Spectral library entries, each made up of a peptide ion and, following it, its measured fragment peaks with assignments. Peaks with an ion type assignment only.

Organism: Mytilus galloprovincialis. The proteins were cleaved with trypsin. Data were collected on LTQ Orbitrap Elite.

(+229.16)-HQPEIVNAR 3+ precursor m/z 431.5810
101.071 (138) (imm(Q))
102.055 (110) (imm(E))
110.071 (109) (imm(H))
158.092 (114) (y1-NH3)
175.119 (210) (y1)
184.119 (130) (b1^2)
229.130 (103) (y2-NH3)
230.170 (1000) (cleaved tag)
246.157 (61) (y2)
248.147 (145) (b2^2)
339.235 (260) (a1)
340.188 (84) (int PEI)
343.173 (155) (y3-NH3)
360.199 (198) (y3)
367.229 (756) (b1)
459.268 (337) (y4)
467.294 (60) (a2)
495.288 (430) (b2)
572.353 (324) (y5)
683.384 (152) (y6-H2O)
701.396 (283) (y6)
798.447 (114) (y7)
Probability: 99%

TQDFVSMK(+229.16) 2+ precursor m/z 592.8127
101.070 (71) (imm(Q))
120.081 (232) (imm(F))
202.119 (112) (a2)
212.103 (62) (b2-H2O)
230.113 (614) (b2)
230.170 (391) (cleaved tag)
235.108 (111) (int DF-CO)
244.093 (211) (int QD)
263.102 (134) (int DF)
327.130 (81) (b3-H2O)
328.114 (201) (b3-NH3)
345.140 (1000) (b3)
362.170 (55) (int DFV)
376.276 (563) (y1)
391.161 (59) (int QDF)
464.215 (150) (a4)
492.209 (103) (b4)
507.316 (521) (y2)
693.417 (918) (y4)
840.484 (456) (y5)
937.500 (41) (y6-H2O)
955.512 (879) (y6)
1066.544 (47) (y7-NH3)
Probability: 98%